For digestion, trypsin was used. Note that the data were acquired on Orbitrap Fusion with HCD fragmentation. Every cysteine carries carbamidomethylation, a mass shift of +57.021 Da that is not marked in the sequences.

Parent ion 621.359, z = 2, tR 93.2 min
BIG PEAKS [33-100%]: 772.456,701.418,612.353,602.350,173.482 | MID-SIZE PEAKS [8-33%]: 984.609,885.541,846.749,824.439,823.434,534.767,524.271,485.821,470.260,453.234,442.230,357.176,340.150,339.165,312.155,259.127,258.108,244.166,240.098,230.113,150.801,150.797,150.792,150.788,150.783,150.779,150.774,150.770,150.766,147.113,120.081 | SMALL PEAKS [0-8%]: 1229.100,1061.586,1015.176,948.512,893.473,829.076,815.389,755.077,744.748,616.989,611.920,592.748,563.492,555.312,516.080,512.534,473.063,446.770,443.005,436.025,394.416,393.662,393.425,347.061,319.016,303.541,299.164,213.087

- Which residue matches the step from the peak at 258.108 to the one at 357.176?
  The spacing of 99.068 matches valine (V), whose residue mass is 99.068.

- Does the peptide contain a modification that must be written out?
  No.

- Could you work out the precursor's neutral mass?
  The m/z less the proton mass (1.00728), all multiplied by 2, is 1240.703 Da.

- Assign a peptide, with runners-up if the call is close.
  {"QEVLAVAAELAK": 0.99}

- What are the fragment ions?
  612.353  p-H2O^2
772.456  y8
602.350  y6
701.418  y7
885.541  y9
258.108  b2
984.609  y10
357.176  b3
524.271  b5-NH3
340.150  b3-NH3
339.165  b3-H2O
453.234  b4-NH3
147.113  y1
240.098  b2-H2O
230.113  a2
470.260  b4
893.473  b9-H2O

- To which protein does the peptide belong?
  Cyclic phosphodiesterase (CHLRE_10g419550v5, A8ICY6), residues 151 to 162.

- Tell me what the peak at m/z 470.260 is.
  Assignment for m/z 470.260: b4, i.e. the first 4 residues (QEVL), charge 1+.